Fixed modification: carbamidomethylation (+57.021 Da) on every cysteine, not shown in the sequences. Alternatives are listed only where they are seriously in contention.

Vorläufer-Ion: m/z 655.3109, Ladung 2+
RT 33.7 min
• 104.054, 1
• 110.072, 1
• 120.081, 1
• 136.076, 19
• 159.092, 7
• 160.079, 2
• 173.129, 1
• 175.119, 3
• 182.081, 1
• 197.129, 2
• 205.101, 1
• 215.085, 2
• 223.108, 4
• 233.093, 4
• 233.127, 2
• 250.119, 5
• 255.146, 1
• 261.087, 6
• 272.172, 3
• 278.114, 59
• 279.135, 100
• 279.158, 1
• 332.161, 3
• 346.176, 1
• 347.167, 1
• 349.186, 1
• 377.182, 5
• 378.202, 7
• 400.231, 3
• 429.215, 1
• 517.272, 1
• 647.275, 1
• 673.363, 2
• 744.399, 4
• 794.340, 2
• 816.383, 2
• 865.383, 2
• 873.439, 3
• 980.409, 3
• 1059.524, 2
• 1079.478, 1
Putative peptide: SYWEASNTVPR - high
PTMs: none | Chemical formula: C58H84N16O19 | Error: -2.0 ppm | Intensity explained: 19% | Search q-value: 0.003 | Stretches of unproven order: S1-Y2, S6-V9
Peaks accounted for:
• 104.054, 1 "unknown"
• 110.072, 1 "unknown"
• 120.081, 1 "unknown"
• 136.076, 19 "imm. Y"
• 159.092, 7 "imm. W"
• 160.079, 2 "unknown"
• 173.129, 1 "unknown"
• 175.119, 3 "y1"
• 182.081, 1 "unknown"
• 197.129, 2 "unknown"
• 205.101, 1 "unknown"
• 215.085, 2 "unknown"
• 223.108, 4 "a2"
• 233.093, 4 "b2-H2O"
• 233.127, 2 "unknown"
• 250.119, 5 "unknown"
• 255.146, 1 "y2-NH3"
• 261.087, 6 "unknown"
• 272.172, 3 "y2"
• 278.114, 59 "unknown"
• 279.135, 100 "unknown"
• 279.158, 1 "unknown"
• 332.161, 3 "unknown"
• 346.176, 1 "unknown"
• 347.167, 1 "unknown"
• 349.186, 1 "unknown"
• 377.182, 5 "unknown"
• 378.202, 7 "unknown"
• 400.231, 3 "unknown"
• 429.215, 1 "unknown"
• 517.272, 1 "unknown"
• 647.275, 1 "unknown"
• 673.363, 2 "y6"
• 744.399, 4 "y7"
• 794.340, 2 "unknown"
• 816.383, 2 "unknown"
• 865.383, 2 "unknown"
• 873.439, 3 "y8"
• 980.409, 3 "unknown"
• 1059.524, 2 "y9"
• 1079.478, 1 "unknown"

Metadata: Proteolytic enzyme: trypsin. Note that fragmentation was by HCD.